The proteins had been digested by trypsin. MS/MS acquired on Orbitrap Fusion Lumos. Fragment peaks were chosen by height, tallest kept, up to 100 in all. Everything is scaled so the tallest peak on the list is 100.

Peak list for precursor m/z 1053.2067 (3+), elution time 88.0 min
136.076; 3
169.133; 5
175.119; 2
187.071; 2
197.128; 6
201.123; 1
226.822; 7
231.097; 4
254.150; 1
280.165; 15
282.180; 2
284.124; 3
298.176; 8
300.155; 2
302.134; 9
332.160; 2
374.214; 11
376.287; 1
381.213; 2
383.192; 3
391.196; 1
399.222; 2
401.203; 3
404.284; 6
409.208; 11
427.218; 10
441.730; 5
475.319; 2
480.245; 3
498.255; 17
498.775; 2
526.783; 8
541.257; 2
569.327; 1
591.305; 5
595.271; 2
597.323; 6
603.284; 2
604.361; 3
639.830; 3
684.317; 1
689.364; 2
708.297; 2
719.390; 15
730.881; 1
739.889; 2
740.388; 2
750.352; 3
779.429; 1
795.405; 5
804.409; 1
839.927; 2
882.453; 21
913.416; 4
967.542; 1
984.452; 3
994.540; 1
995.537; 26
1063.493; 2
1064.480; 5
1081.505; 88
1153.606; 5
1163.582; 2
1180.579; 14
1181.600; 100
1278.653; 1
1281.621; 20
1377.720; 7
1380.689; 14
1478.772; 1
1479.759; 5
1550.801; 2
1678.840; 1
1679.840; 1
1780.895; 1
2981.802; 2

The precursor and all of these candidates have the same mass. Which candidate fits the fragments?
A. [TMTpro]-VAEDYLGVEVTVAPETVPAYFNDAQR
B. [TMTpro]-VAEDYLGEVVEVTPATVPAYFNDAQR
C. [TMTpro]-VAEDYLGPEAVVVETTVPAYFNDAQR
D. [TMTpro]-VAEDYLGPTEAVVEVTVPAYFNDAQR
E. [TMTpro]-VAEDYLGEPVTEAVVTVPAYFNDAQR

E, sequence [TMTpro]-VAEDYLGEPVTEAVVTVPAYFNDAQR.

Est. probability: 0.99
Marked peaks:
136.076  imm(Y)
169.133  internal PV-CO
175.119  y1
187.071  internal GE
197.128  internal PV
201.123  internal VT
231.097  internal TE
280.165  internal PVT-H2O
284.124  internal GEP
298.176  internal PVT
300.155  internal LGE
302.134  internal TEA
332.160  internal PAY
374.214  y3
376.287  a1
383.192  internal GEPV
399.222  internal EAVV
401.203  internal VTEA
404.284  b1
427.218  internal EPVT
475.319  b2
498.255  internal PVTEA
541.257  y9++
597.323  internal PVTEAV
603.284  y5
604.361  b3
708.297  internal PAYFND
719.390  b4
740.388  y13++
750.352  y6
882.453  b5
913.416  y7
967.542  a6
984.452  y8
995.537  b6
1063.493  y9-H2O
1064.480  y9-NH3
1081.505  y9
1153.606  a8
1163.582  b8-H2O
1180.579  y10
1181.600  b8
1278.653  b9
1281.621  y11
1377.720  b10
1380.689  y12
1478.772  b11
1479.759  y13
1550.801  y14
1678.840  b13
1679.840  y15
1780.895  y16